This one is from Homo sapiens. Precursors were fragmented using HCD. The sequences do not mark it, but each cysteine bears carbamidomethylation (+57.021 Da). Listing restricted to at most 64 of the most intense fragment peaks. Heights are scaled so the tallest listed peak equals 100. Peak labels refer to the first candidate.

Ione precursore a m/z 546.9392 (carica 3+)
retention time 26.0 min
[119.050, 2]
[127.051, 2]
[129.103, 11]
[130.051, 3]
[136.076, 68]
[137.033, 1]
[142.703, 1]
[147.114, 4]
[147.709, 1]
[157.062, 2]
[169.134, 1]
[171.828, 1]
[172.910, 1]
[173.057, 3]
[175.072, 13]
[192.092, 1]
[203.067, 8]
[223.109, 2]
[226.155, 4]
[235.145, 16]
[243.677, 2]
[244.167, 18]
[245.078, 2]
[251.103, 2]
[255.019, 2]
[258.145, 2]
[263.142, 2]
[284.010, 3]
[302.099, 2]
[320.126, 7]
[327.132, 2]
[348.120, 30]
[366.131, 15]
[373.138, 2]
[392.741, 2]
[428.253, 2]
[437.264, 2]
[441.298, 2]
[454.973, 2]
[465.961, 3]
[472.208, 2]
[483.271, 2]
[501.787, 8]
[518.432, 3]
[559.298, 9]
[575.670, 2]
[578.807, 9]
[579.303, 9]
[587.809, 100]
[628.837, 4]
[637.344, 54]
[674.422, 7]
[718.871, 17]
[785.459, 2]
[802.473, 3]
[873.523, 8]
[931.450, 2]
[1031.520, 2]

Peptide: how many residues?
15 amino acid residues.

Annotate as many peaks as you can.
- 873.523: y8
- 437.264: y8 2+
- 501.787: y9 2+ +E
- 559.298: y10 2+ +D
- 587.809: y11 2+ +G
- 637.344: y12 2+ +V
- 718.871: y13 2+ +Y
- 203.067: b2 +DS
- 366.131: b3 +Y
- 785.459: y7-NH3
- 392.741: y7-H2O 2+
- 428.253: y8-H2O 2+
- 578.807: y11-H2O 2+
- 628.837: y12-NH3 2+
- 348.120: b3-H2O
- 175.072: a2
- 173.057: internal-GD
- 223.109: internal-SY-CO
- 235.145: internal-YV-CO
- 245.078: internal-DE
- 251.103: internal-SY
- 263.142: internal-YV
- 302.099: internal-GDE
- 373.138: internal-GDEA
- 136.076: Y immonium
- 579.303: y11-H2O 2+ M+1

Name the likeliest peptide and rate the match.
DSYVGDEAQ(deam)SKRGIL
Confidence: high

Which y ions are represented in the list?
y8, y9, y10, y11, y12 and y13.